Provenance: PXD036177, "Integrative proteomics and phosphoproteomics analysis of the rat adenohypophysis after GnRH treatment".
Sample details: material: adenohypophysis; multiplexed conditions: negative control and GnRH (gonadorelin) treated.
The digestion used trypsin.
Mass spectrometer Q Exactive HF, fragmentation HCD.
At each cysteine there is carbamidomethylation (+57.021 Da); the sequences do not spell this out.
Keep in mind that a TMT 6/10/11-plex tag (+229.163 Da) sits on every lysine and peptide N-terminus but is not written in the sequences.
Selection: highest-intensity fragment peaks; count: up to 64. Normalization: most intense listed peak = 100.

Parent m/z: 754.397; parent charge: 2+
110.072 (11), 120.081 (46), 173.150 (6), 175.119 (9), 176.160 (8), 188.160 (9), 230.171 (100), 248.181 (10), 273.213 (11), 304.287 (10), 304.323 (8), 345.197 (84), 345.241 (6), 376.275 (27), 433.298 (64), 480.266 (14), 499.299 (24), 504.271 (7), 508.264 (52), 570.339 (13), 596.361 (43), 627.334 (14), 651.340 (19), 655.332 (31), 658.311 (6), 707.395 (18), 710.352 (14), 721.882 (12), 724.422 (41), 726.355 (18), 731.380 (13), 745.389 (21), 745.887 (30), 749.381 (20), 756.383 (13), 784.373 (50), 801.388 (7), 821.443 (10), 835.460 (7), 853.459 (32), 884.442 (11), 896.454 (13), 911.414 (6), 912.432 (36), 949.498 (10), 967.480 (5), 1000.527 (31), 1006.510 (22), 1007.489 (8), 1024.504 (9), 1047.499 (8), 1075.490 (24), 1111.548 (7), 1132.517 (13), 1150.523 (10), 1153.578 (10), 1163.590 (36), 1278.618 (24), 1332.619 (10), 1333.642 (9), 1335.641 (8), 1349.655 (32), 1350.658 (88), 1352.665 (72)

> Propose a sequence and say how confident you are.
DYFEQYGK
Posterior probability: 99%

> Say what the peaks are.
376.275	y1
433.298	y2
596.361	y3
724.422	y4
853.459	y5
1000.527	y6
1163.590	y7
345.197	b1
508.264	b2
655.332	b3
784.373	b4
912.432	b5
1075.490	b6
1132.517	b7
707.395	y4-NH3
835.460	y5-H2O
480.266	a2
627.334	a3
756.383	a4
884.442	a5
1047.499	a6
745.389	parent-H2O++
745.887	parent-NH3++
120.081	imm F
230.171	cleaved tag